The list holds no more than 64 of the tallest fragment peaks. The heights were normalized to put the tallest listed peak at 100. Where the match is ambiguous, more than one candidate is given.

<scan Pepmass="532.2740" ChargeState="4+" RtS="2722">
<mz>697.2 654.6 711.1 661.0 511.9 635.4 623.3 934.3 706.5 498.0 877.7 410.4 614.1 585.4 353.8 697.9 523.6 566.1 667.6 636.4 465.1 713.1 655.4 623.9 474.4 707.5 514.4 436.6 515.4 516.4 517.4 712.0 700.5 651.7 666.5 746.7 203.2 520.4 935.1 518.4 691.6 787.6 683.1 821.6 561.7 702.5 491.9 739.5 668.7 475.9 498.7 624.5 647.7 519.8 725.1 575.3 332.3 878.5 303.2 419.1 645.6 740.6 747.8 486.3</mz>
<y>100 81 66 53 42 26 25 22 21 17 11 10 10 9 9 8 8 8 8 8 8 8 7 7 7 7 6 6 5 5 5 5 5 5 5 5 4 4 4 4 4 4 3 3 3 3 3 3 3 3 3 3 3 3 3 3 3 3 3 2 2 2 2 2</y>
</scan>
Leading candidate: KIAGDELEHQGELADM[Oxidation]IIK - 99%
Mods: oxidation on M16 | Molecular formula: C91H152N24O32S | Error: -2.6 ppm | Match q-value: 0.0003 | Residues whose order the peaks leave open: K1-D5, E8-E12
Interpreted peaks: 520.4: y4, 635.4: y5, 706.5: y6, 353.8: y6++, 410.4: y7++, 700.5: y12++, 821.6: y14++, 614.1: b6, 654.6: b12++, 711.1: b13++, 877.7: b16++, 585.4: b16+++, 661.0: b18+++, 623.3: b17+++ or y17-H2O+++, 934.3: b17++ or y17-H2O++, 636.4: y5 iso1, 707.5: y6 iso1

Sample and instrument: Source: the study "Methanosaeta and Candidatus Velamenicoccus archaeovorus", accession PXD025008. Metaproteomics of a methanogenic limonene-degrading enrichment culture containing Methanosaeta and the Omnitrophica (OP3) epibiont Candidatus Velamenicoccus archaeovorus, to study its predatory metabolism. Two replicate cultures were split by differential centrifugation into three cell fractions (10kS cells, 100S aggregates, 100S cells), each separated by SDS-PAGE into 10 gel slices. The sample: run type: fraction series; organism: Methanosaeta and Candidatus Velamenicoccus archaeovorus (enrichment culture); material: cells; medium: methanogenic medium with limonene as carbon source; fraction: gel slice 10. Enzyme: trypsin. Fragmentation: CID; instrument: LTQ Orbitrap Velos. Low-resolution MS/MS; allow 0.5 m/z on fragment masses.